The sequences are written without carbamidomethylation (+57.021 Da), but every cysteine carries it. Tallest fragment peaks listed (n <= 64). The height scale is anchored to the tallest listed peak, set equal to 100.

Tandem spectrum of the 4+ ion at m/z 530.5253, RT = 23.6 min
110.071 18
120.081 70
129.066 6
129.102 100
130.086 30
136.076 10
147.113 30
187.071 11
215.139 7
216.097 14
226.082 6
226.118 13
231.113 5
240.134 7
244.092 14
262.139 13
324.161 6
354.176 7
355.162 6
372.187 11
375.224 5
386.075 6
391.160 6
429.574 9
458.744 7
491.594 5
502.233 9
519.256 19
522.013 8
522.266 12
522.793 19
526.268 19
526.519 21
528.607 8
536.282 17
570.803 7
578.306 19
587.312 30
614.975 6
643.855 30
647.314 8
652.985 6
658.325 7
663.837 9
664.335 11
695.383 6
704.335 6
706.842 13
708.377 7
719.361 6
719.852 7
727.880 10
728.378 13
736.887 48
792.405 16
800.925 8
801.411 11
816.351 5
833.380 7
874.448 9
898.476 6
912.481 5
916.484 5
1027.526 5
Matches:
  KNEFQGELEKQREQLDK (99%)
Modifications: none | Precursor error: +0.7 ppm | Bonds covered: 12 of 16 | Order taken from the database: N2-E3, Q11-Q14
Assignments:
ion	m/z
imm(F)	120.08
y1-18	129.10
y1-17	130.09
y1	147.11
int. GE	187.07
int. NE-28	216.10
int. NE-18	226.08
b2-17	226.12
int. NE	244.09
y2	262.14
b5^2	324.16
b3-18	354.18
b3-17	355.16
b3	372.19
y3	375.22
int. NEF	391.16
y10^3	429.57
y7^2	458.74
y12^3	491.59
b4-17	502.23
b4	519.26
y8^2	522.79
parent-17^4	526.27
parent-17^4 iso1	526.52
y9-18^2	578.31
y9^2	587.31
y10^2	643.86
b5	647.31
b16^3	658.33
y16^3	664.34
b6	704.34
y11^2	708.38
y12-18^2	727.88
y12-17^2	728.38
y12^2	736.89
y13-17^2	792.41
y13^2	800.93
b7-17	816.35
b7	833.38
y14^2	874.45
y7-18	898.48
y7	916.48

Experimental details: The material is from Homo sapiens. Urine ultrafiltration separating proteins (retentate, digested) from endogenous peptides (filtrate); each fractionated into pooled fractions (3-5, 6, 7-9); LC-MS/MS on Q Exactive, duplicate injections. Sample conditions: material: urine; clinical group: healthy; extract: protein fraction (ultrafiltration retentate, digested); fraction: fraction 7-9; method: LC-MS/MS, Q Exactive. Fragmented by HCD.